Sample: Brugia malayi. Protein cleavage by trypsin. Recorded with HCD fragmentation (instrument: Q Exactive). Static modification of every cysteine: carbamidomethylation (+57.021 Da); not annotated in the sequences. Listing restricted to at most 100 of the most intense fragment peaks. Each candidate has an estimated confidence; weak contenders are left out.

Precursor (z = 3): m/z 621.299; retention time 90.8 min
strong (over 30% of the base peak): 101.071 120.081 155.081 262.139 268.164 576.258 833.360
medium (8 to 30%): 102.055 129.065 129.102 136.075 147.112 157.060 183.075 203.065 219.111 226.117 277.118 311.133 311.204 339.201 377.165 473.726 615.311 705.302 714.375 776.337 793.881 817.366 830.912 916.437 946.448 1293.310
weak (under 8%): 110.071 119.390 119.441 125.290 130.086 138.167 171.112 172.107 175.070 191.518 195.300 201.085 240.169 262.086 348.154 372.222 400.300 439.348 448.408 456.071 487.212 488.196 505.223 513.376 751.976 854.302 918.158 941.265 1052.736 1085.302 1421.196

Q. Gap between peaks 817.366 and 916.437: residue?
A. The step is 99.071; valine (V) has residue mass 99.068 and matches it.

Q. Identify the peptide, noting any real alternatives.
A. SDPGLAFEVIGAEAQDDK
Reliability: 99%
Also possible: n/a

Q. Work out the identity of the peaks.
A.
m/z 147.112: y1
m/z 262.139: y2
m/z 377.165: y3
m/z 505.223: y4
m/z 576.258: y5
m/z 705.302: y6
m/z 776.337: y7
m/z 833.360: y8
m/z 946.448: y9
m/z 473.726: y9(2+)
m/z 203.065: b2
m/z 817.366: b8
m/z 916.437: b9
m/z 129.102: y1-H2O
m/z 130.086: y1-NH3
m/z 487.212: y4-H2O
m/z 488.196: y4-NH3
m/z 175.070: a2
m/z 129.065: GA internal
m/z 155.081: PG internal
m/z 171.112: GL internal
m/z 183.075: AE-H2O internal
m/z 201.085: AE internal
m/z 219.111: AF internal
m/z 268.164: PGL internal
m/z 277.118: FE internal
m/z 339.201: PGLA internal
m/z 348.154: AFE internal
m/z 615.311: PGLAFE internal
m/z 101.071: imm(Q)
m/z 102.055: imm(E)
m/z 120.081: imm(F)